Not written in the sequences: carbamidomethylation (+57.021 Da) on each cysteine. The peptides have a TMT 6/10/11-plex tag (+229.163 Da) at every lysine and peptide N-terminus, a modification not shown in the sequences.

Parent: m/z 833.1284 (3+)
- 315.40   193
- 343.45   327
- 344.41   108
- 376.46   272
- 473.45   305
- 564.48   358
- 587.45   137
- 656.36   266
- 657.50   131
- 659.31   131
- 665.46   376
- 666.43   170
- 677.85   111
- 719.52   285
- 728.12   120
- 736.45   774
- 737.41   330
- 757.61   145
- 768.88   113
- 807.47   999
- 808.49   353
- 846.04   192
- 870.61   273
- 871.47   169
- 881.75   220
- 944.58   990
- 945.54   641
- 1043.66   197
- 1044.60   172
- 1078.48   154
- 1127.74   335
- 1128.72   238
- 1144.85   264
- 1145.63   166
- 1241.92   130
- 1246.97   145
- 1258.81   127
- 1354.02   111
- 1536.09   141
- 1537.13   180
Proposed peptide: LPTDTLQELLTVHAACEK (very strong, 99%)
Calculated mass: 2496.3664 Da; Error: -1.2 ppm; Backbone bonds with an ion: 12 of 17; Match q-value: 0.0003; Protein: Guanylate-binding protein 3 (Gbp3, Q61107); Position in protein: 338-355; Observed mass: 2496.363 Da
Annotation:
  315.40 a1
  343.45 b1
  376.46 y1
  656.36 b4
  657.50 b4 13C
  665.46 y3
  666.43 y3 13C
  728.12 b11(2+)
  736.45 y4
  737.41 y4 13C
  757.61 b5
  807.47 y5
  808.49 y5 13C
  846.04 b13(2+)
  870.61 b6
  871.47 b6 13C
  881.75 b14(2+)
  944.58 y6
  945.54 y6 13C
  1043.66 y7
  1078.48 y17(2+)
  1127.74 b8
  1128.72 b8 13C
  1144.85 y8
  1354.02 b10

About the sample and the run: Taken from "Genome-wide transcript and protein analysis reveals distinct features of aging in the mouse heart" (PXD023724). The sample under study is from Mus musculus. Sample conditions: strain: Diversity Outbred; material: heart; mixed in run: 10 mice of ages 6, 12 and 18 months, both sexes. The protease here was trypsin. Spectra from Orbitrap Fusion, fragmentation method CID. Expect fragment mass errors of up to 0.5 m/z.